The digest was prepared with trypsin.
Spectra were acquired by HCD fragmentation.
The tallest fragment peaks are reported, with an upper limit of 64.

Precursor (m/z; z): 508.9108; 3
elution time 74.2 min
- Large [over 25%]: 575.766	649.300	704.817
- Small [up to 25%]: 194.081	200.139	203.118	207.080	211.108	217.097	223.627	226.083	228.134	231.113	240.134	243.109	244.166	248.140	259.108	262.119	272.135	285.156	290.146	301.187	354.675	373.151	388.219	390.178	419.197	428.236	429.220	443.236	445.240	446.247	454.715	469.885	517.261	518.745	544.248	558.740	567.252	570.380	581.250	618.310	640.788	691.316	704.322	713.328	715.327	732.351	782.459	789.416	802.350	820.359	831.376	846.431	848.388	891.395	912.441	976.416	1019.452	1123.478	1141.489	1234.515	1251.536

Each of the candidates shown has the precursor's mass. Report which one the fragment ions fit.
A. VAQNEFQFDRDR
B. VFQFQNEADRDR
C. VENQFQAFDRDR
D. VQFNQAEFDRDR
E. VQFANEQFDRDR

Chosen: D (VQFNQAEFDRDR).

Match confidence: near certain
Annotated peaks:
ion	m/z
y2	290.146
y3	446.247
y3^2	223.627
y5^2	354.675
y6^2	419.197
y7^2	454.715
y8^2	518.745
y9^2	575.766
y10^2	649.300
y11^2	713.328
b2	228.134
y2-H2O	272.135
y3-H2O	428.236
y3-NH3	429.220
y4-NH3	544.248
y5-NH3	691.316
y6-NH3	820.359
y7-NH3	891.395
y8-NH3	1019.452
y9-NH3^2	567.252
y10-NH3^2	640.788
y11-H2O^2	704.322
y11-NH3^2	704.817
b2-NH3	211.108
a2	200.139
int(NQ)	243.109
int(FN)	262.119
int(QFN)	390.178